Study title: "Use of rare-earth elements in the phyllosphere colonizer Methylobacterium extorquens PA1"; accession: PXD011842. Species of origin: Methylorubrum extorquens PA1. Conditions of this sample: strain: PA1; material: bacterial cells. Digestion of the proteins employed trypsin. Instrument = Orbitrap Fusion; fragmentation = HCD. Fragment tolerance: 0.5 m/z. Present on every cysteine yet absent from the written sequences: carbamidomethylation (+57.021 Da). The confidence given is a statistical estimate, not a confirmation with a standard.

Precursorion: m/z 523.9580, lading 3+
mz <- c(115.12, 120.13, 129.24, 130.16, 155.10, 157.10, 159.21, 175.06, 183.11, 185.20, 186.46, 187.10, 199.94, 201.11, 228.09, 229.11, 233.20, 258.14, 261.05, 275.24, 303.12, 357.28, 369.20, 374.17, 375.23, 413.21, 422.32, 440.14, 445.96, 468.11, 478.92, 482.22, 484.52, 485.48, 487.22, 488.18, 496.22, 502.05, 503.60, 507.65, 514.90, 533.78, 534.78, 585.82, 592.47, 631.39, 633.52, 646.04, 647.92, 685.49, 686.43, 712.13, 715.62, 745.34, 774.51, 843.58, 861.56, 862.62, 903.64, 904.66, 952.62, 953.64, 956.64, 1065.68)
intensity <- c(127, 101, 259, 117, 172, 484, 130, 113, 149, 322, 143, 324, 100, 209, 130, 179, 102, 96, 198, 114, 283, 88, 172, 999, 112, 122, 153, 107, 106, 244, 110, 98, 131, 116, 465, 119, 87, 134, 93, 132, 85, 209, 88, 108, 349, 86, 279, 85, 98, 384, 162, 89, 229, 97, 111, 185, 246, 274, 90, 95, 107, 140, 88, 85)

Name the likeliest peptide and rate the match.
EAGEVQIKDLIAGAR - 0.99

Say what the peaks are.
y(4) (374.17); y(1)-H2O (157.10); y(5) (487.22); y(13)++ (685.49); y(11)++ (592.47); y(3) (303.12); b(5)-H2O (468.11); b(2) (201.11); y(8) (843.58); y(2)-NH3 (229.11); b(4)-H2O (369.20); y(8)++ (422.32); b(2)-H2O (183.11); y(2)-H2O (228.09); y(5) M+1 (488.18); y(1) (175.06); y(4) M+1 (375.23); y(9)++ (478.92); b(3) (258.14); y(9) (956.64)

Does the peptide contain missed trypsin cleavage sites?
The chain stayed uncut after K8, which makes 1.

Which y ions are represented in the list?
y1, y3, y4, y5, y8, y9, y11 and y13.

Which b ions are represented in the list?
b2 and b3.